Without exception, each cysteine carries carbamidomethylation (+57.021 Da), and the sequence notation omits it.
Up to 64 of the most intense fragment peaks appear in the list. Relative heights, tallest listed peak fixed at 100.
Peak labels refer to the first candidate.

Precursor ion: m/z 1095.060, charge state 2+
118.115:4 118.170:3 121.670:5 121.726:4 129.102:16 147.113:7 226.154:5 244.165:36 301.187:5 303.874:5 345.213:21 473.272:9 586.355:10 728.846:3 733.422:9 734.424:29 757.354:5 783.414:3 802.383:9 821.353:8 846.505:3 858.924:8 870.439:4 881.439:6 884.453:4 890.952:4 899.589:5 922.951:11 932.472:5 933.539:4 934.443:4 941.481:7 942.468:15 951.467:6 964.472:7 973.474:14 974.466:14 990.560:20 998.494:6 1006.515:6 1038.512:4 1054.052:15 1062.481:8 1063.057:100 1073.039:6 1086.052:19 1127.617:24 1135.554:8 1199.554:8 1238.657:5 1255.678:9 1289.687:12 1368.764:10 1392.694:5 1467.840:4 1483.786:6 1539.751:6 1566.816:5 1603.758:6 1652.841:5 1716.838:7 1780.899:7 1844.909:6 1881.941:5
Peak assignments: 147.113 y1 +K, 244.165 y2 +P, 345.213 y3 +T, 473.272 y4 +Q, 586.355 y5 +L, 733.422 y6 +F, 846.505 y7 +L, 933.539 y8 +S, 990.560 y9 +G, 1127.617 y10 +H, 1255.678 y11 +Q, 1368.764 y12 +L, 1483.786 y13 +D, 881.439 y15^2 +MM(ox), 974.466 y17^2 +GE, 1038.512 y18^2 +K, 821.353 b7, 934.443 b8 +L, 1199.554 b10 +QH, 728.846 b13^2 +GSL, 1603.758 b14 +F, 802.383 b14^2, 1716.838 b15 +L, 858.924 b15^2, 1844.909 b16 +Q, 922.951 b16^2, 973.474 b17^2 +T, 129.102 y1-18, 226.154 y2-18, 1238.657 y11-17, 1566.816 y14-64, 942.468 y17-64^2, 1006.515 y18-64^2, 757.354 b7-64, 870.439 b8-64, 998.494 b9-64, 1135.554 b10-64, 1392.694 b13-64, 1539.751 b14-64, 1652.841 b15-64, 1780.899 b16-64, 1881.941 b17-64, 964.472 b17-18^2, 1063.057 precursor-64^2, 1086.052 precursor-18^2
ID: LKGEMM(ox)DLQHGSLFLQTPK (65%); else LKGEM(ox)MDLQHGSLFLQTPK (35%)
The fragments leave the site open.
Protein: L-lactate dehydrogenase B chain (LDHB, P07195)
Location: 59-77
Organism: Homo sapiens

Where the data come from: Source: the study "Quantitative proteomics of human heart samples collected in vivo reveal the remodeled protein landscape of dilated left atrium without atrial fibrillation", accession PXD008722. The sample comes from Homo sapiens. Sample details: material: right atrium biopsy; clinical group: mitral valve regurgitation; fraction: 5. Digest: trypsin. For these measurements the instrument was Q Exactive and fragmentation was done by HCD.